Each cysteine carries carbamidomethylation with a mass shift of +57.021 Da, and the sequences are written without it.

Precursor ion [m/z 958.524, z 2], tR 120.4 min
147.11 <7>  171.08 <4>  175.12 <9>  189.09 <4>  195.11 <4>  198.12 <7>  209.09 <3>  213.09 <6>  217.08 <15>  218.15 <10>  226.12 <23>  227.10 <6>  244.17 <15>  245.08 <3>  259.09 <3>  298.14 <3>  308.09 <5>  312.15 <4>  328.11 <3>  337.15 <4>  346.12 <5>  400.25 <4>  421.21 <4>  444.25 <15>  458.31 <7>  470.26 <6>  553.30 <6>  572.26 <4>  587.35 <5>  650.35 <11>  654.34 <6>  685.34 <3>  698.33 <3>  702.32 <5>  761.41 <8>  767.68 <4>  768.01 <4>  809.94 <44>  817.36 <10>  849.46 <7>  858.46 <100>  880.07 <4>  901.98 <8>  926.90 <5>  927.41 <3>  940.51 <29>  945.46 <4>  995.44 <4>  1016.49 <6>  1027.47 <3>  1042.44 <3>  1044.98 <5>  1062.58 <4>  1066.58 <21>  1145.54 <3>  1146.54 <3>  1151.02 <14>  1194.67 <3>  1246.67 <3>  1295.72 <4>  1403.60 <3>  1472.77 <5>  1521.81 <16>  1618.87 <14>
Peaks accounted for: 147.11 -> y1; 244.17 -> y2; 470.26 -> y4; 654.34 -> y6; 1066.58 -> y10; 1194.67 -> y11; 1295.72 -> y12; 1521.81 -> y14; 761.41 -> y14++; 1618.87 -> y15; 809.94 -> y15++; 858.46 -> y16++; 901.98 -> y17++; 849.46 -> y16-H2O++; 195.11 -> int. PP; 209.09 -> int. PE-H2O; 227.10 -> int. PE; 421.21 -> int. PPPE; 553.30 -> int. PPETK; 650.35 -> int. PPPETK
Rank 1: ISPPPETKPTLTPSPEPK
How sure: 0.99
Monoisotopic mass: 1915.0302 Da
Protein's organism: Danio rerio
Observed mass: 1915.033 Da
Cleavage: one end was not made by the enzyme
Order not fixed by the main ion series: P5-E6, P9-T12, P13-S14, P15-E16

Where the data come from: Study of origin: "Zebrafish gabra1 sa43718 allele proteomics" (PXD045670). The material is from Danio rerio. Recorded for this sample: material: whole brain homogenate. Protein digestion was performed with trypsin. Instrument used: Q Exactive.